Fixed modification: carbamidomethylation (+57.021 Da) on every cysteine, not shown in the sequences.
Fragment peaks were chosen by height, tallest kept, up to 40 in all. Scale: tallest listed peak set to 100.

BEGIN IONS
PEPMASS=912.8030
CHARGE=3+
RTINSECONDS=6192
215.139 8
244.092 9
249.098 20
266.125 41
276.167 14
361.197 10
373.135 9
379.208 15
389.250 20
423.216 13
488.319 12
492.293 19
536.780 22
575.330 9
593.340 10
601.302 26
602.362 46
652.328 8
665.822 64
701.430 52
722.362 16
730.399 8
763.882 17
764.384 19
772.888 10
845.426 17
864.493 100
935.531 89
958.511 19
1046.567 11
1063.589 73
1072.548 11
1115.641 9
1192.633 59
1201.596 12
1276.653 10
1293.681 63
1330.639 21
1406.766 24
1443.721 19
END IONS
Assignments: 276.167 y2 +TR; 389.250 y3 +L; 488.319 y4 +V; 602.362 y5 +N; 701.430 y6 +V; 864.493 y7 +Y; 935.531 y8 +A; 1063.589 y9 +Q; 1192.633 y10 +E; 1293.681 y11 +T; 1406.766 y12 +L; 266.125 b2 +HQ; 379.208 b3 +L; 492.293 b4 +I; 593.340 b5 +T; 730.399 b6 +H; 845.426 b7 +D; 423.216 b7(2+); 958.511 b8 +L; 1072.548 b9 +N; 536.780 b9(2+); 1201.596 b10 +E; 601.302 b10(2+); 1330.639 b11 +E; 665.822 b11(2+); 1443.721 b12 +L; 722.362 b12(2+); 772.888 b13(2+) +T; 1046.567 y9-NH3; 1276.653 y11-NH3; 249.098 b2-NH3; 361.197 b3-H2O; 575.330 b5-H2O; 763.882 b13-H2O(2+); 215.139 internal IT; 244.092 internal NE; 373.135 internal NEE; 764.384 b13-H2O(2+) 13C
Shortlist: {"HQLITHDLNEELTEQAYVNVLTR": "very strong, 99%"}
Modifications: none; Molecular formula: C119H190N34O40; Monoisotopic mass: 2735.3879 Da; Neutral mass: 2735.387 Da; Order not fixed by the main ion series: H1-Q2, T22-R23

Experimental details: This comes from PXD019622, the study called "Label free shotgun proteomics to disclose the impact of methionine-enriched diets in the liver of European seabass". The sample was prepared from Dicentrarchus labrax. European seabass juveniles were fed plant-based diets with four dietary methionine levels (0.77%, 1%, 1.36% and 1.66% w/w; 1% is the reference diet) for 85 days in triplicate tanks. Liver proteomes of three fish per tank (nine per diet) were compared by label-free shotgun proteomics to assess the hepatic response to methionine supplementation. Conditions of this sample: material: liver; time: 85 days of feeding. Digestion protease: trypsin. Mass spectrometer used: Q Exactive.